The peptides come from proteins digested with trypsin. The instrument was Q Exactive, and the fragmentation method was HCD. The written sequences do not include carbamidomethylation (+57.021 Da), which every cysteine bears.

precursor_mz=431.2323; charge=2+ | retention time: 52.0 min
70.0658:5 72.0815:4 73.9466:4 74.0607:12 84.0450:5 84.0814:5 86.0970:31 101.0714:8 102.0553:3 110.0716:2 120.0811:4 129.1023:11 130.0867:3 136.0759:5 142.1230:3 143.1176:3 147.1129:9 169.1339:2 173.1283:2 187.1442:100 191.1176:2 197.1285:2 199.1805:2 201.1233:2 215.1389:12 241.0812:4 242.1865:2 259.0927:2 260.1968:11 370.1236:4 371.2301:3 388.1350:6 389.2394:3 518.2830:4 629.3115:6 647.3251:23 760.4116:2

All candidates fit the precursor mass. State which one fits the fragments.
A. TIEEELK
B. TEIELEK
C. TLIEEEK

Best fit: A
Series b and y, matched ions: 7 for A, 4 for B and 4 for C.

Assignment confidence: 98%
Ions assigned:
  187.1442 a(2)
  86.0970 imm(L/I)
  647.3251 y(5)
  74.0607 a(1)
  215.1389 b(2)
  260.1968 y(2)
  129.1023 y(1)-18
  147.1129 y(1)
  388.1350 internal EEE
  629.3115 y(5)-18
  84.0814 imm(K-17)
  84.0450 imm(E-18)
  370.1236 internal EEE-18
  518.2830 y(4)
  241.0812 internal EE-18
  130.0867 y(1)-17
  102.0553 imm(E)
  389.2394 y(3)
  371.2301 y(3)-18
  259.0927 internal EE
  197.1285 b(2)-18
  760.4116 y(6)
  242.1865 y(2)-18